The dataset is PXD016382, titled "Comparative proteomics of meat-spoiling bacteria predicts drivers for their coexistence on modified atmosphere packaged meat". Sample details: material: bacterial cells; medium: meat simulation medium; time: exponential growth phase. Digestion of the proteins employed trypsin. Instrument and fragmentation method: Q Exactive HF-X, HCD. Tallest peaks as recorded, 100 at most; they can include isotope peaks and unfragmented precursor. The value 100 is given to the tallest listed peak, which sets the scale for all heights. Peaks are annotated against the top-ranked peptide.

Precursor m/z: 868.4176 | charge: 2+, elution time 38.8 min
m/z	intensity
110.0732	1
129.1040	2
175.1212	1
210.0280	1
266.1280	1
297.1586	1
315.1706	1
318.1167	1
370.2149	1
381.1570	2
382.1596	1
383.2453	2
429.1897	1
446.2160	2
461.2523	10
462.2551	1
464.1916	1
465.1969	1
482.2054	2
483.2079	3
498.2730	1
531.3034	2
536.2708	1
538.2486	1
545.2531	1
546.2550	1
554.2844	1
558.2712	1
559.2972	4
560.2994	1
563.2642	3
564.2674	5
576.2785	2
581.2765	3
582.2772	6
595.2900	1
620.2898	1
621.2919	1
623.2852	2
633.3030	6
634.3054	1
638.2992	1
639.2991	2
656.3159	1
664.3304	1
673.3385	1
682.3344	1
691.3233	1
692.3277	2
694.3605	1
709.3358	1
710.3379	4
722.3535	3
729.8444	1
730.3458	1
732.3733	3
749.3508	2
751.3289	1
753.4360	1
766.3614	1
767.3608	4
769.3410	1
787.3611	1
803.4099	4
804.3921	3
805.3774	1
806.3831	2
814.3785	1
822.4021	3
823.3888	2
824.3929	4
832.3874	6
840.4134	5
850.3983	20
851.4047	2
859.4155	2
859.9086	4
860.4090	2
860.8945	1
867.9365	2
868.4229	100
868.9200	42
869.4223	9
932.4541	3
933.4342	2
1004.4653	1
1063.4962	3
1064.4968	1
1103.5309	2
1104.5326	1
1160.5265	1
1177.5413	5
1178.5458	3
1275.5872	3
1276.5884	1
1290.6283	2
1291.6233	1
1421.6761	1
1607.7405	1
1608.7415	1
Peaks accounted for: 175.1212 is y1 | 297.1586 is b3-H2O | 315.1706 is b3 | 318.1167 is int(GEM) | 429.1897 is b4-NH3 | 446.2160 is b4 | 461.2523 is y4 | 462.2551 is y4 iso1 | 531.3034 is a5 | 558.2712 is y5-H2O | 559.2972 is b5 | 560.2994 is b5 iso1 | 576.2785 is y5 | 633.3030 is y6 | 634.3054 is y6 iso1 | 638.2992 is b12^2 | 656.3159 is b6-NH3 | 673.3385 is b6 | 732.3733 is y7 | 787.3611 is b7-NH3 | 803.4099 is y8 | 804.3921 is b7 | 859.4155 is precursor-H2O^2 | 859.9086 is precursor-NH3^2 | 860.4090 is precursor-NH3^2 iso1 | 868.4229 is precursor^2 | 868.9200 is precursor^2 iso1 | 869.4223 is precursor^2 iso2 | 932.4541 is y9 | 933.4342 is b8 | 1004.4653 is b9 | 1063.4962 is y10 | 1064.4968 is y10 iso1 | 1103.5309 is b10 | 1104.5326 is b10 iso1 | 1177.5413 is y11 | 1178.5458 is y11 iso1 | 1275.5872 is b12 | 1276.5884 is b12 iso1 | 1290.6283 is y12 | 1291.6233 is y12 iso1 | 1421.6761 is y13 | 1607.7405 is y15 | 1608.7415 is y15 iso1
Matches:
1. KGEMINMEAVGN(deam)GQTR - 0.99
Mods: deamidation on N12 | Chemical formula: C69H118N22O26S2 | Monoisotopic mass: 1734.8029 Da | Backbone bonds with an ion: 12 of 15 | Source protein: Large ribosomal subunit assembly factor BipA (typA, A0AB35FWT7) | Order not fixed by the main ion series: G2-E3, G13-T15